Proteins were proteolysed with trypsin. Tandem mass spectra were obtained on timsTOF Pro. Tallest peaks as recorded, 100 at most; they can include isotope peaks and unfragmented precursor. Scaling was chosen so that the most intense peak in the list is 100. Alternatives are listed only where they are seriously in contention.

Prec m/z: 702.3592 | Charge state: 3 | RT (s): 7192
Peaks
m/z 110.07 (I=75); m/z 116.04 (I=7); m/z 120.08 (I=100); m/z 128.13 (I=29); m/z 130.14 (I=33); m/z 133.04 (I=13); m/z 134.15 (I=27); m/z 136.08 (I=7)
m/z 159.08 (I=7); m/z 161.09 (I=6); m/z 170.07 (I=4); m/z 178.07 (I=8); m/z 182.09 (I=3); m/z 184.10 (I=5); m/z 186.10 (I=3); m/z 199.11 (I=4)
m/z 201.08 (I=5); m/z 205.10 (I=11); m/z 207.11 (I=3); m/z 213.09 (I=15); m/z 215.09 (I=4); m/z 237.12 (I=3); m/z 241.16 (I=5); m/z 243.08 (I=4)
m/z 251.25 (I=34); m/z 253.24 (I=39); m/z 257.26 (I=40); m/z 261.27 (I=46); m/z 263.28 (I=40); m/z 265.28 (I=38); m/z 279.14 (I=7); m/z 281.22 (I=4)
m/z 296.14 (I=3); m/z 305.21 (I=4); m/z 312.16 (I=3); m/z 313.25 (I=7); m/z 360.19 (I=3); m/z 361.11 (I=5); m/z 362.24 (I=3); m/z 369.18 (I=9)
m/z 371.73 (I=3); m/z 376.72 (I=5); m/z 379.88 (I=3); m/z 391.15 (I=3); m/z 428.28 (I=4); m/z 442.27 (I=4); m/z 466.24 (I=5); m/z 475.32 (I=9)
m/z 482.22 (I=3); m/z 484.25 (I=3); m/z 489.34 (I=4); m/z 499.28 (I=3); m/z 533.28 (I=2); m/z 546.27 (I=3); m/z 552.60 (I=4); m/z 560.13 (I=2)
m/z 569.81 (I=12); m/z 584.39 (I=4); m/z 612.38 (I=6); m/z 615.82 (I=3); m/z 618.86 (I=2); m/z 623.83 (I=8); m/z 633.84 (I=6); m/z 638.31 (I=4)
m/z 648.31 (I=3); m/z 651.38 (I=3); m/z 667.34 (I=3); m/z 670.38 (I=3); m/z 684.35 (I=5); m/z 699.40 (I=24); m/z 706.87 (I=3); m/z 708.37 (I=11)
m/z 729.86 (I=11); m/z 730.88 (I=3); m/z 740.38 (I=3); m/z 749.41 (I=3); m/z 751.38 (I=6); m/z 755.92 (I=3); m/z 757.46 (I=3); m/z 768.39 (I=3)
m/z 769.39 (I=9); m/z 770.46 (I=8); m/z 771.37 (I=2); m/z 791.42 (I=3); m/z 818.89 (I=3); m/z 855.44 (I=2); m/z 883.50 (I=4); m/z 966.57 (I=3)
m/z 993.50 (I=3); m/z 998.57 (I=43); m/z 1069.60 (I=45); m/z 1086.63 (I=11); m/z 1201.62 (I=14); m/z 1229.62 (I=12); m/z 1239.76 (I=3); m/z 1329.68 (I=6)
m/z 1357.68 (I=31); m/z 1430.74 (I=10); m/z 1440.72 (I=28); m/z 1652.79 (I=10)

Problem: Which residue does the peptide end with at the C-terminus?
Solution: Alanine, symbol A.

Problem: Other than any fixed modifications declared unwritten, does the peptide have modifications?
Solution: Yes, specifically a TMTpro tag on the N-terminus and carbamidomethylation on C9.

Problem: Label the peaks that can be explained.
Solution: y2 = 237.12; b1 = 362.24; b2 = 475.32; b3 = 612.38; b5 = 770.46; b6(2+) = 442.27; b7 = 998.57; b8 = 1069.60; b9 = 1229.62; b10 = 1357.68; b11(2+) = 729.86; b5-H2O(2+) = 376.72; b11-H2O = 1440.72; b12-H2O(2+) = 769.39; b13-H2O = 1652.79; a3 = 584.39; int. HSA = 296.14; int. PDV = 312.16; immonium H = 110.07; immonium F = 120.08; immonium C(cam) = 133.04; reporter ion = 128.13; reporter ion = 130.14; reporter ion = 134.15

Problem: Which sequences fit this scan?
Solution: [TMTpro]-GIHSAIDAC[Carbamidomethyl]QTPDVVFA
How sure: 0.99

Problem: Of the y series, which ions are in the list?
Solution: y2.

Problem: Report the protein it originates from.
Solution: Adenylate kinase 2, mitochondrial (Ak2, A0A9J7FF76), residues 205 to 221; number of other genes with the same peptide: 1.

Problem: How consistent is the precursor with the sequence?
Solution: The expected m/z is 702.3601, making the error -1.2 ppm.